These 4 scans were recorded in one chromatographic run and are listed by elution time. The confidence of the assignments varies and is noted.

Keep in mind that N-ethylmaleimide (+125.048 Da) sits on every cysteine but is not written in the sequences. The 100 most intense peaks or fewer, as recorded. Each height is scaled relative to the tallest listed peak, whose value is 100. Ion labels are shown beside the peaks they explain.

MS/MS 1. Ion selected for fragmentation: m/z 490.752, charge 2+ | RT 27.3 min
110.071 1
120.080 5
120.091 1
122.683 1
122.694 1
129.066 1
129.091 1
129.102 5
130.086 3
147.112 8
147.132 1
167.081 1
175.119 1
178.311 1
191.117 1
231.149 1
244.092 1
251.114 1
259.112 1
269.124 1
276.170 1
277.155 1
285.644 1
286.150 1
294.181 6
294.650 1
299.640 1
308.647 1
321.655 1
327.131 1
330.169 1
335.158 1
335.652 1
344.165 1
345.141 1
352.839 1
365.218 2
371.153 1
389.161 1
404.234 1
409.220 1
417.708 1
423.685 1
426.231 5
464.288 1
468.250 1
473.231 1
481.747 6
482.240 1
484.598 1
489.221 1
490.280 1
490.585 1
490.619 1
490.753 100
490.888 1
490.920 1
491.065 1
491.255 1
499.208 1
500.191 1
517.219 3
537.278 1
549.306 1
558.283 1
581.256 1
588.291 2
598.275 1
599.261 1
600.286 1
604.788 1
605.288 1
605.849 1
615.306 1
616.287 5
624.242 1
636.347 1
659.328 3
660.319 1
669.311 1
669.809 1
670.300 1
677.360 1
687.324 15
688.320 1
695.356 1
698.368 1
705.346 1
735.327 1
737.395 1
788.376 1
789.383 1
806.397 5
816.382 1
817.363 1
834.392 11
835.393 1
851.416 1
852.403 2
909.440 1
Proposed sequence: none found
Part of the spectrum fits: AGDTVQSFR [z=2] - b2 129.07, y1 175.12, b3 244.09, b4 345.14, y3 409.22, y4 537.28, y5 636.35, y6 737.40, y8 909.44

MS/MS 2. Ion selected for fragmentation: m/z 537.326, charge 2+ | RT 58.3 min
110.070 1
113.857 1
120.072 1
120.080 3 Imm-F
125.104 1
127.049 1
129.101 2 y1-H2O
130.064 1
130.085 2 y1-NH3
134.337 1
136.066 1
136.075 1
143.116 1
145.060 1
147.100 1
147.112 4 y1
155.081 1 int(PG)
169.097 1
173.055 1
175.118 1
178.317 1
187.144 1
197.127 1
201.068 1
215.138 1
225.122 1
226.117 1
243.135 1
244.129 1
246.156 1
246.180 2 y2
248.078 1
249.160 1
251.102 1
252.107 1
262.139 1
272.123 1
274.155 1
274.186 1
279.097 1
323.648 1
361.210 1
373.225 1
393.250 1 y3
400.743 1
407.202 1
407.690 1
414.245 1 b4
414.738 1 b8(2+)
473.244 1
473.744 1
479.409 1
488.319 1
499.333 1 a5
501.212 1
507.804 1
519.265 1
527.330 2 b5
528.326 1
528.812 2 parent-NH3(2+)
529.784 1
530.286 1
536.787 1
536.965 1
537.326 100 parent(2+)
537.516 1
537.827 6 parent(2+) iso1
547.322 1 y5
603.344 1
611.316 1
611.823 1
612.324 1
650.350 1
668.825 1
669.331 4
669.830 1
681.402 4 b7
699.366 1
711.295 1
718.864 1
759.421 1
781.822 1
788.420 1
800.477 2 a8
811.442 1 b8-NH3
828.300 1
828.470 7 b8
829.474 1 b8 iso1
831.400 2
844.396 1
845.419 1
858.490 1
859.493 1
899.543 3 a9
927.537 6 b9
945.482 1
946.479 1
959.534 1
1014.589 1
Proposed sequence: RGLSLPGFVK
Conf.: likely, 70%
Runners-up: none
Probable second peptide in the scan: DGVDYITGHAAFVDK [z=3] - b2 173.06, y2 262.14, b3 272.12, y3 361.21, y6 650.35, y9 945.48

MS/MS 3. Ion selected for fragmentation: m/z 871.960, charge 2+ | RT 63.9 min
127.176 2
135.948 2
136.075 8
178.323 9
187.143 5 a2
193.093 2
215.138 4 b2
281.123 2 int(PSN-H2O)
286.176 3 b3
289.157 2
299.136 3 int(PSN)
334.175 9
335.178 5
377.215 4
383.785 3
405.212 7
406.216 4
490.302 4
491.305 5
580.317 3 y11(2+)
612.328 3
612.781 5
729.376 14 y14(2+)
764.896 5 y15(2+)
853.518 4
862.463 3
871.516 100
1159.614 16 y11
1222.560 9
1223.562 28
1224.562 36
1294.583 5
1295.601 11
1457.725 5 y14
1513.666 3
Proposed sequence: TLAPSNPDIDSVVLSSK
Conf.: possible, 60%
Runners-up: none

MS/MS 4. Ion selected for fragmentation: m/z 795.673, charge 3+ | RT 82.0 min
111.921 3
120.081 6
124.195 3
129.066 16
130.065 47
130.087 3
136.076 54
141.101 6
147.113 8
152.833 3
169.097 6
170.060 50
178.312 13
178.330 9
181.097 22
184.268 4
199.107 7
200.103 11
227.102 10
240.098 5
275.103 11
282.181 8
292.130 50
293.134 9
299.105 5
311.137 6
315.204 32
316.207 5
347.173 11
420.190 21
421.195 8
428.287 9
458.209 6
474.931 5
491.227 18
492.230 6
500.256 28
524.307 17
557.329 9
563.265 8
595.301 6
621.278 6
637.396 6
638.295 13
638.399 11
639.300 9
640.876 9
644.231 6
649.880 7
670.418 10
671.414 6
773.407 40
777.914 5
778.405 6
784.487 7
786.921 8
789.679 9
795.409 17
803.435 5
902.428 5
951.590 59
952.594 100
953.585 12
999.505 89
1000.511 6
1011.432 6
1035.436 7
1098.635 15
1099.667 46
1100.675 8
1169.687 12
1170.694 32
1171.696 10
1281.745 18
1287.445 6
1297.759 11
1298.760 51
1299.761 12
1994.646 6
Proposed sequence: not identified
Part of the spectrum fits: YQQAFPALLEIPAK [z=2] - y1 147.11, b2 292.13, y3 315.20, b3 420.19, y4 428.29, b4 491.23, y5 557.33, b5 638.30, y6 670.42, y9 951.59, y11 1169.69, y12 1297.76

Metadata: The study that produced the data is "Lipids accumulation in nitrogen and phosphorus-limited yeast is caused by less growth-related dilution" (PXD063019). Species in the dataset: Yarrowia lipolytica and Rhodotorula toruloides. Sample details: strain: IFO0880; material: cells; method: label-free data-dependent acquisition, Orbitrap Fusion Lumos. Enzyme used for proteolysis: trypsin. Tandem mass spectra were obtained by HCD.